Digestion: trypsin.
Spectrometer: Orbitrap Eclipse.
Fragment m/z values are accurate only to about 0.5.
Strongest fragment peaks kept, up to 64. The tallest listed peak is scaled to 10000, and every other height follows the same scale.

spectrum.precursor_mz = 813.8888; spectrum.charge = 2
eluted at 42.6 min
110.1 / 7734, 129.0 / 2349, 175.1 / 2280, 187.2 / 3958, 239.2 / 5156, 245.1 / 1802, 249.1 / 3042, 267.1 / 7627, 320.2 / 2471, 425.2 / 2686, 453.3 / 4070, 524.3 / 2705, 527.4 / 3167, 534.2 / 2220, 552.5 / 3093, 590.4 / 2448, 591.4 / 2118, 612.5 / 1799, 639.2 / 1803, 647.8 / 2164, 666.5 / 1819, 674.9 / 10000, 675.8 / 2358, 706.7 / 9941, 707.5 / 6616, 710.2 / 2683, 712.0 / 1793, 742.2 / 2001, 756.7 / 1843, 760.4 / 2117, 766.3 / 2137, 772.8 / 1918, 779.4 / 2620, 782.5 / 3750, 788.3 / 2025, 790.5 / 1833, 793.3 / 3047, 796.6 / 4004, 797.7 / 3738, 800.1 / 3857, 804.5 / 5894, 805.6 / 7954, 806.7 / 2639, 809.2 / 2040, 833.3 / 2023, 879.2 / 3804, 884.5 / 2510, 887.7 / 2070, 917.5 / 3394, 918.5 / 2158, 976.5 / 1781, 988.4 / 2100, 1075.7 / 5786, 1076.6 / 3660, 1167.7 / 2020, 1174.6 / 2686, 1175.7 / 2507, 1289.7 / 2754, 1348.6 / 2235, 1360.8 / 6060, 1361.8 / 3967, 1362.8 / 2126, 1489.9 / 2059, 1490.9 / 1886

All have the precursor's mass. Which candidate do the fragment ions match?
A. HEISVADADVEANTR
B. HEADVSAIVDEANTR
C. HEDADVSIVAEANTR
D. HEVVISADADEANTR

Answer: B

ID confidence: 99%
Annotation: y1 (175.1); y5 (590.4); y7 (804.5); y8 (917.5); y10 (1075.7); y11 (1174.6); y12 (1289.7); y13 (1360.8); y14 (1489.9); b2 (267.1); b4 (453.3); b5 (552.5); b6 (639.2); b2-H2O (249.1); b3-H2O (320.2); a2 (239.2); a4 (425.2); a5 (524.3); y8 13C (918.5); y10 13C (1076.6); y11 13C (1175.7); y13 13C (1361.8); y14 13C (1490.9)